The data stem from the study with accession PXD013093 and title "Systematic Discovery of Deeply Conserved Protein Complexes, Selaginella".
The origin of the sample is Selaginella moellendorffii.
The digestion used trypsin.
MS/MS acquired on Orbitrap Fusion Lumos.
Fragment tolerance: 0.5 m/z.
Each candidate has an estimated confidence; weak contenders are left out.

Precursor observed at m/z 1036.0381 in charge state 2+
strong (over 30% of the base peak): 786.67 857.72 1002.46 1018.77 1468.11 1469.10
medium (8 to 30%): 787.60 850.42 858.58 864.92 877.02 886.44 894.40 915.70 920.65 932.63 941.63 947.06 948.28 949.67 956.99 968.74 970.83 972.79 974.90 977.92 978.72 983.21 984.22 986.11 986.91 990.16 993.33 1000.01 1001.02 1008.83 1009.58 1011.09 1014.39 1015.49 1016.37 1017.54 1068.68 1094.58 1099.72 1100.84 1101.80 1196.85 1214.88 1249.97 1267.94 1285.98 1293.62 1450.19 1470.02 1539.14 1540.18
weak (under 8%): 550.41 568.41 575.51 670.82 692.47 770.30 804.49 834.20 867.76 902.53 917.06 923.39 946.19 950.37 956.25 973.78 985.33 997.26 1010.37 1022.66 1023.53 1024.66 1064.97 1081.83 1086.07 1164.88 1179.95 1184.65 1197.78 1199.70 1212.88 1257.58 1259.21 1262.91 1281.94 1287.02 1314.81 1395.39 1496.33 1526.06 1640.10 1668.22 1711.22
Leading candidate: SSSVATAPASLEIAPDVATQR
Match probability: 99%
Mods: none | Chemical formula: C87H147N25O33 | Error: +1.1 ppm | Explained intensity: 39% | Bonds covered: 9 of 20 | Species: Selaginella moellendorffii | Neutral mass: 2070.062 Da | Residues the ladder does not order: S1-V4, A5-T6, P8-S10, P15-A18, T19-R21
Explained peaks:
y14+	1468.11
y14+ 13C	1469.10
y7+	786.67
y8+	857.72
y7+ 13C	787.60
y9+	970.83
b14-H2O+	1267.94
y8+ 13C	858.58
b13-H2O+	1196.85
b13+	1214.88
b14+	1285.98
y15+	1539.14
y15+ 13C	1540.18
y10+	1099.72
b11+	972.79
y15++	770.30
b13-H2O+ 13C	1197.78
b18+	1668.22
y11+	1212.88
y12-H2O+	1281.94
y17+	1711.22
b14+ 13C	1287.02
y10-H2O+	1081.83
b11+ 13C	973.78